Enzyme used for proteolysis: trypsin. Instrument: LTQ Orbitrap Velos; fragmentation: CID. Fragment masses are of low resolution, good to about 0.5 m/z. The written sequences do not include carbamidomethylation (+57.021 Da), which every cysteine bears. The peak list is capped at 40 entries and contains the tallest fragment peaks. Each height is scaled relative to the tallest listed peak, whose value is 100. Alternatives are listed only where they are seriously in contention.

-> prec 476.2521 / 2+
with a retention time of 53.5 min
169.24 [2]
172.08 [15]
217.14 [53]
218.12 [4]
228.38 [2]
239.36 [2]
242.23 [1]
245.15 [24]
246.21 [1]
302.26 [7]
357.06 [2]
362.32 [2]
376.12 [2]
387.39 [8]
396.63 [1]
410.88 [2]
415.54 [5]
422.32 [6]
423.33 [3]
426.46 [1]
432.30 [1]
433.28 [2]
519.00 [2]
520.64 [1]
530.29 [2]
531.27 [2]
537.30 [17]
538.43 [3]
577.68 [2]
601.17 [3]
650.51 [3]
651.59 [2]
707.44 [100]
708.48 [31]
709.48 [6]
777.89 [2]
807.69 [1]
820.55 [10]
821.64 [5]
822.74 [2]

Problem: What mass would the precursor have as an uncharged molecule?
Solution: Result 950.490 Da; calc: (m/z − 1.00728) × 2.

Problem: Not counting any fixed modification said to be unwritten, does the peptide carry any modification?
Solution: The answer is no.

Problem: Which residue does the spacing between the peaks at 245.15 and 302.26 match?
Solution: The spacing comes out at 57.11. That corresponds to glycine (G), residue mass 57.02.

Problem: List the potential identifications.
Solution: MLGIDFQK
Confidence: 99%

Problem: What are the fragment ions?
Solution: a(2) at 217.14, b(2) at 245.15, b(3) at 302.26, a(4) at 387.39, y(7)++ at 410.88, y(3) at 422.32, y(4) at 537.30, y(4) 13C at 538.43, y(5) at 650.51, y(5) 13C at 651.59, y(6) at 707.44, y(6) 13C at 708.48, y(7) at 820.55, y(7) 13C at 821.64